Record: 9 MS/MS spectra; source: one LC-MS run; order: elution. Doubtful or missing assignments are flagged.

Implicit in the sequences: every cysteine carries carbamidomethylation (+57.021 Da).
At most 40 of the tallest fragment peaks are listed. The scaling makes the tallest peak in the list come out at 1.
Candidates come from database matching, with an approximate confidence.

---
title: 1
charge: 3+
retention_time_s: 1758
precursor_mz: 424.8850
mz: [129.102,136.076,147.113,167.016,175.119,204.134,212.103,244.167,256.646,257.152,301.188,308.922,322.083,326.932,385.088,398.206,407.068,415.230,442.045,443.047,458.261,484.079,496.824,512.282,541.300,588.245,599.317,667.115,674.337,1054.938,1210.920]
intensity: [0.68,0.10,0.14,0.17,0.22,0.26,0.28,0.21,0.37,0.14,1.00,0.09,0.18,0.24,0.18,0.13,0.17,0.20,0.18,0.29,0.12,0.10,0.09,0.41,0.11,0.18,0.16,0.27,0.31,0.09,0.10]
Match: KTIDTDSPNPGK 0.99
Modified residues: none
Theoretical neutral mass: 1271.6357 Da
Matched intensity: 58%
What each peak is:
* 129.102 = y1-H2O
* 147.113 = y1
* 204.134 = y2
* 212.103 = int PN
* 256.646 = y5(2+)
* 301.188 = y3
* 398.206 = y4-NH3
* 415.230 = y4
* 458.261 = b4
* 512.282 = y5
* 541.300 = b5-H2O
* 599.317 = y6
* 674.337 = b6

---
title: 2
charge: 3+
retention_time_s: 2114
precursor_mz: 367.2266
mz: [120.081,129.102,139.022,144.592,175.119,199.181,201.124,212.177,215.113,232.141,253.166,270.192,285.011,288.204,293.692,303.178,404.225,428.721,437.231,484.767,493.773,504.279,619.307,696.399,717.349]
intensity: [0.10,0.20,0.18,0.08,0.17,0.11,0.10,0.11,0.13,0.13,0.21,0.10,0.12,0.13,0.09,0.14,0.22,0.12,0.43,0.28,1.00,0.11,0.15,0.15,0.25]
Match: no reliable match

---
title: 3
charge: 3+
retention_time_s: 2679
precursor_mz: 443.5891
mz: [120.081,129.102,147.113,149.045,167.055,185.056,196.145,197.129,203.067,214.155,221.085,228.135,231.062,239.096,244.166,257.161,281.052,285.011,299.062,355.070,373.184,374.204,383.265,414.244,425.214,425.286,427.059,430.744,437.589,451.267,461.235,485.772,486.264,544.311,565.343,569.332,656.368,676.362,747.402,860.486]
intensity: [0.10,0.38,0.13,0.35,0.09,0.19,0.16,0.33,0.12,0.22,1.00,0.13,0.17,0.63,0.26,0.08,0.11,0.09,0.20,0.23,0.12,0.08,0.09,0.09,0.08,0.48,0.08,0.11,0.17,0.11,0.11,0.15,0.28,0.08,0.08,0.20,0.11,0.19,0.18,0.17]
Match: QIVQLASKGEQK 0.98
Modified residues: none
Theoretical neutral mass: 1327.7460 Da
Matched intensity: 31%
What each peak is:
* 129.102 = y1-H2O
* 147.113 = y1
* 214.155 = a2
* 257.161 = y2-H2O
* 374.204 = y7(2+)
* 430.744 = y8(2+)
* 437.589 = precursor-H2O(3+)
* 451.267 = b4-H2O
* 461.235 = y4
* 485.772 = y9-H2O(2+)
* 486.264 = y9-NH3(2+)
* 544.311 = y10(2+)
* 676.362 = y6
* 747.402 = y7
* 860.486 = y8

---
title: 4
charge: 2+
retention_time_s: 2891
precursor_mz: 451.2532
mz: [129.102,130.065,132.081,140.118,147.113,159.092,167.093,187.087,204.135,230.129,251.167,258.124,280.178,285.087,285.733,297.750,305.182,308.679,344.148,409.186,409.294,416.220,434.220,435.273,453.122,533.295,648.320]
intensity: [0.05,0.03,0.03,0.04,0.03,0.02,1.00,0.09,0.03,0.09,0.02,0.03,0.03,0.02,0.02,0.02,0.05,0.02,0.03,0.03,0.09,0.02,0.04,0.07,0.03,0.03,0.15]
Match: GLTPVESAK 0.80
What each peak is:
* 129.102 = y1-H2O
* 147.113 = y1
* 305.182 = y3
* 416.220 = y4-H2O
* 434.220 = y4
* 533.295 = y5

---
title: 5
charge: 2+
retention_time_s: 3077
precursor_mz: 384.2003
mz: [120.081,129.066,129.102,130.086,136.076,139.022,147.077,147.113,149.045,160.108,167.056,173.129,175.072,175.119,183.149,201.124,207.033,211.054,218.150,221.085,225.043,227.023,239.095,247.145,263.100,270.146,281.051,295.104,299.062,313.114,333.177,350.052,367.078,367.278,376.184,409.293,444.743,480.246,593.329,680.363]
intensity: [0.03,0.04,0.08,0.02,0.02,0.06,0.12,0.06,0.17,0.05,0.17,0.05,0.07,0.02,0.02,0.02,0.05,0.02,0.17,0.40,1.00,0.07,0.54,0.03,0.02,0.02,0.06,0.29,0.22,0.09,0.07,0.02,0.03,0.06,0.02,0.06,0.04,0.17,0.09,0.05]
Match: SSIFDAK 0.95
Modified residues: none
Theoretical neutral mass: 766.3861 Da
Matched intensity: 21%
What each peak is:
* 120.081 = immonium F
* 129.102 = y1-H2O
* 130.086 = y1-NH3
* 147.077 = a2
* 147.113 = y1
* 175.072 = b2
* 201.124 = y2-NH3
* 218.150 = y2
* 270.146 = b3-H2O
* 333.177 = y3
* 480.246 = y4
* 593.329 = y5
* 680.363 = y6

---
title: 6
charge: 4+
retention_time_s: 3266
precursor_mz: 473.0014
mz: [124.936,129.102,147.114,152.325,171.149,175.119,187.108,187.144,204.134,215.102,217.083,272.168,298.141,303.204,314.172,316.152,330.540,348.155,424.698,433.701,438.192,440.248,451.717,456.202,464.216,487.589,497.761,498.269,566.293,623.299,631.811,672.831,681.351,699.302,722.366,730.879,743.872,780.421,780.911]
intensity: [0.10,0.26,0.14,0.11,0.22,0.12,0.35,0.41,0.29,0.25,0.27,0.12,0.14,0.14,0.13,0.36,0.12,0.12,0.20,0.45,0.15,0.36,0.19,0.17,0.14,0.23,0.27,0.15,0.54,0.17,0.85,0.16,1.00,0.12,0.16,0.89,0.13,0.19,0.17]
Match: ITDVVVMHDNVTHRPR 0.99
Modified residues: none
Theoretical neutral mass: 1887.9737 Da
Matched intensity: 66%
What each peak is:
* 175.119 = y1
* 187.108 = int DV-CO
* 187.144 = a2
* 215.102 = int DV
* 217.083 = int TD
* 272.168 = y2
* 298.141 = int TDV-H2O
* 314.172 = int DVV
* 316.152 = int TDV
* 440.248 = y7(2+)
* 487.589 = y12(3+)
* 497.761 = y8(2+)
* 566.293 = y9(2+)
* 623.299 = y10-NH3(2+)
* 631.811 = y10(2+)
* 672.831 = y11-NH3(2+)
* 681.351 = y11(2+)
* 730.879 = y12(2+)
* 780.421 = y13(2+)

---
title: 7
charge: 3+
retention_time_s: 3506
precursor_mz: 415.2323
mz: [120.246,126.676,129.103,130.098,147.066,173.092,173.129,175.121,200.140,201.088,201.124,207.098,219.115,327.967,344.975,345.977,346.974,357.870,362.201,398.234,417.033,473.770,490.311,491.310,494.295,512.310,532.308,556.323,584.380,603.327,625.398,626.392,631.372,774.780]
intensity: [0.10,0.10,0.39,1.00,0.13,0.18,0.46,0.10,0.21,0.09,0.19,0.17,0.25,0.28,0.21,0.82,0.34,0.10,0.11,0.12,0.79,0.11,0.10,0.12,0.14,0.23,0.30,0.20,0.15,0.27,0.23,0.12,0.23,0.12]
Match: no peptide assigned

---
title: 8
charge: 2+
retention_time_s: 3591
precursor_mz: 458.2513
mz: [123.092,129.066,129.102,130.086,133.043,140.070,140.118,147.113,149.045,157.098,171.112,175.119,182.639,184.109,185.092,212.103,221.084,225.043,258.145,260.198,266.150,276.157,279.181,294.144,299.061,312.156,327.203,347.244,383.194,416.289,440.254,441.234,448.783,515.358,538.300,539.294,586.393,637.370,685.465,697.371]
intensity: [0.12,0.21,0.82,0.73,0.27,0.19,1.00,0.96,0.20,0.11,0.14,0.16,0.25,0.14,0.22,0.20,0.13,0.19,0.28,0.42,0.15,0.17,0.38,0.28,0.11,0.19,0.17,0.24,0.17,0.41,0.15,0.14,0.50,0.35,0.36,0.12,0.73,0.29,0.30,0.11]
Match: no confident match

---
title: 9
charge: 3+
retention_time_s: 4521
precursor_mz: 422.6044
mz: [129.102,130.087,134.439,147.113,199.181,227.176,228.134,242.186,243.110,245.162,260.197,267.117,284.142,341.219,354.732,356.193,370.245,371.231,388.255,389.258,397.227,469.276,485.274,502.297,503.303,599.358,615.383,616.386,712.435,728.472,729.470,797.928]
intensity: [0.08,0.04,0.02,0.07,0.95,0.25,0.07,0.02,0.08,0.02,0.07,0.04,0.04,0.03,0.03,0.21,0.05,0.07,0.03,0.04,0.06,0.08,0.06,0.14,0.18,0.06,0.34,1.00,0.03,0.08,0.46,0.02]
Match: unidentified

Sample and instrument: The study identifies Nicotiana benthamiana proteins that bind RNA fragments or signal sequences involved in selective small-RNA accumulation. RNA baits were used to trap interacting proteins, which were then identified by LC-MS/MS. Recorded for this sample: organism: Nicotiana benthamiana. Protease: trypsin. Instrument: Orbitrap Exploris 480 (fragmentation by HCD).